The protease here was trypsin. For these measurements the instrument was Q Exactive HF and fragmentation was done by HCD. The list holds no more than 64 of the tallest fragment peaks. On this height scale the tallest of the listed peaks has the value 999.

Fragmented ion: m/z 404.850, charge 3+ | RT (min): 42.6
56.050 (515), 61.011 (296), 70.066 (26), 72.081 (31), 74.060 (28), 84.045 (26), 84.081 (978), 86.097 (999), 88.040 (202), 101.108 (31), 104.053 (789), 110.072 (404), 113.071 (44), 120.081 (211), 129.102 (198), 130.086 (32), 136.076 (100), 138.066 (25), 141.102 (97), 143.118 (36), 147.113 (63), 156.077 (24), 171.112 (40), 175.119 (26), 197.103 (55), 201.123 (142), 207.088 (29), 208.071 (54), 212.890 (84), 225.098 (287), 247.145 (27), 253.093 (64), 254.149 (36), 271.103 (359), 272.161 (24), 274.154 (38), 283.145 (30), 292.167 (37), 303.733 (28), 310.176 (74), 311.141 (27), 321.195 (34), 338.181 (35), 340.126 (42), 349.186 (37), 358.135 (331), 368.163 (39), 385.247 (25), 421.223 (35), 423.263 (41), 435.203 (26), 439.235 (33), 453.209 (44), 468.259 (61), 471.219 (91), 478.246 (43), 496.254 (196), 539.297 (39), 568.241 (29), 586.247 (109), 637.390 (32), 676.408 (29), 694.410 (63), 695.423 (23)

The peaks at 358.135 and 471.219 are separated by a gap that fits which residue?
Here the gap is 113.084, a match for leucine or isoleucine (L/I) with its residue mass of 113.084.

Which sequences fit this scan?
KYFGMDLSHD
Confidence: 99%

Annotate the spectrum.
immonium L/I (86.097) | immonium K-NH3 (84.081) | immonium M (104.053) | immonium H (110.072) | y(2) (271.103) | y(3) (358.135) | internal SH (225.098) | immonium F (120.081) | immonium D (88.040) | b(4) (496.254) | internal LS (201.123) | y(5) (586.247) | immonium Y (136.076) | y(4) (471.219) | y(2)-H2O (253.093) | a(4) (468.259) | internal SH-CO (197.103) | y(4)-H2O (453.209) | b(4)-H2O (478.246) | y(3)-H2O (340.126) | internal YFG (368.163) | b(2)-H2O (274.154) | b(2) (292.167) | b(3)-H2O (421.223) | internal LSH (338.181) | b(3) (439.235) | a(1) (101.108) | internal YF-CO (283.145) | y(5)-H2O (568.241) | internal SH-H2O (207.088) | internal YF (311.141)
Further peaks fit a co-eluting peptide: LGTLLYK [z=2] - y(1) (147.113) | b(2) (171.112) | b(3) (272.161) | y(2) (310.176) | b(4) (385.247) | y(3) (423.263) | y(5) (637.390) | y(6) (694.410)